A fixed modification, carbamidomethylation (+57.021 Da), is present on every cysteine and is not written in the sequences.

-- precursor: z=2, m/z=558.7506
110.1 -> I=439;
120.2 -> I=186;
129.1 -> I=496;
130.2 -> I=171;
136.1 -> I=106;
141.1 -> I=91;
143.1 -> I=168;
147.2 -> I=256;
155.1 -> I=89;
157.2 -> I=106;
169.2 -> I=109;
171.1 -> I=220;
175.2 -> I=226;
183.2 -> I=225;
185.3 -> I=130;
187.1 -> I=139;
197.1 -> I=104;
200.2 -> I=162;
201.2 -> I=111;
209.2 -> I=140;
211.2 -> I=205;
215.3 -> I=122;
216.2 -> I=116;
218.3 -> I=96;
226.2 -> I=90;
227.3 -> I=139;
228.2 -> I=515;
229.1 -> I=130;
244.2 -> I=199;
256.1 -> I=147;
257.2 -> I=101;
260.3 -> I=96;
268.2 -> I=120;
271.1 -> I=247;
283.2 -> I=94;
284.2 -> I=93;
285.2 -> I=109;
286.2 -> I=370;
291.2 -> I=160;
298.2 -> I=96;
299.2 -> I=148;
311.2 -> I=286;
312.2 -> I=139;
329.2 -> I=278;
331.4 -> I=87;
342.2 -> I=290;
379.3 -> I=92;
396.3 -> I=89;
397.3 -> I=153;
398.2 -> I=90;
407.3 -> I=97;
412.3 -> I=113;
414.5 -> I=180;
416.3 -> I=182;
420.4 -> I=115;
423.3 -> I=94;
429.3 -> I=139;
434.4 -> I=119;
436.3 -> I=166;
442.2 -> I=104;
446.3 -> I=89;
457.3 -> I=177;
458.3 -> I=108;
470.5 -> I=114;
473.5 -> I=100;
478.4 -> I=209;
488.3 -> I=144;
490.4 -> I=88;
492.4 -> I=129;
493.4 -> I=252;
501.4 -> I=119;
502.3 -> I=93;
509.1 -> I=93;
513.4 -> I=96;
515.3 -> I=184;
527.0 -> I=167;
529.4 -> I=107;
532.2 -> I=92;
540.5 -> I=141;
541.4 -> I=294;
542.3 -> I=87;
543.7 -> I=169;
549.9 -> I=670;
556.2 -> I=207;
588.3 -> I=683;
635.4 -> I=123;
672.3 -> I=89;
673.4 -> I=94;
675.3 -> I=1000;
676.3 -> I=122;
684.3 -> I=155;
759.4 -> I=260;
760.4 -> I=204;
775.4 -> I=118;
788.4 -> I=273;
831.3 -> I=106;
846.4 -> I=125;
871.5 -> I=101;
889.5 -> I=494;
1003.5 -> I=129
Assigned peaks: 271.1 (y2 +HD), 342.2 (y3 +A), 457.3 (y4 +D), 556.2 (y5 +V), 684.3 (y6 +K), 831.3 (y7 +F), 1003.5 (y9 +GD), 171.1 (b2 +(+26)-SG), 286.2 (b3 +D), 775.4 (b7), 846.4 (b8 +A), 143.1 (a2), 549.9 (precursor-H2O++), 110.1 (imm. H), 120.2 (imm. F)
Call: (+26)-SGDFKVDAHD
Assignment confidence: 0.80
Competing matches: another sequence or form 0.20

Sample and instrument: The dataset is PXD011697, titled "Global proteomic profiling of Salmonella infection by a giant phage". Sample source (organism): Salmonella phage SPN3US. Protein cleavage by trypsin. Measured on Orbitrap Fusion Lumos. Expect fragment mass errors of up to 0.5 m/z.